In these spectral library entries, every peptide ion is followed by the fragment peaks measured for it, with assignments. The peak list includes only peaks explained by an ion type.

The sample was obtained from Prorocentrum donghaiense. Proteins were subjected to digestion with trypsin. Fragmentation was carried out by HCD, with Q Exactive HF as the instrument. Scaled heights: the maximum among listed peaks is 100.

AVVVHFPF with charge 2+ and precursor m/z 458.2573
110.07 23 Imm-H
120.08 18 Imm-F
143.12 100 a2
171.11 33 b2
237.13 10 int. VH
257.14 9 int. HF-CO
263.14 16 y2
285.13 21 int. HF
318.19 4 b6-H2O 2+
336.20 56 int. VVH
384.20 16 int. VHF
410.21 6 y3
483.27 18 int. VVHF
547.26 3 y4
Assignment confidence: highly likely, 95%

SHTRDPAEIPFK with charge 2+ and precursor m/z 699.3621
110.07 12 Imm-H
120.08 14 Imm-F
129.10 43 y1-H2O
130.09 22 y1-NH3
147.11 49 y1
183.15 3 int. IP-CO
211.14 3 int. IP
217.13 31 int. PF-CO
225.10 9 b2
245.13 27 int. PF
276.17 4 y2-H2O
294.18 25 y2
373.22 3 y3-H2O
391.23 100 y3
504.32 10 y4
597.27 22 b5
801.45 6 y7
866.42 6 a8
894.40 79 b8
979.49 20 a9
1007.49 53 b9
1251.61 3 b11
Assignment confidence: almost certain, 99%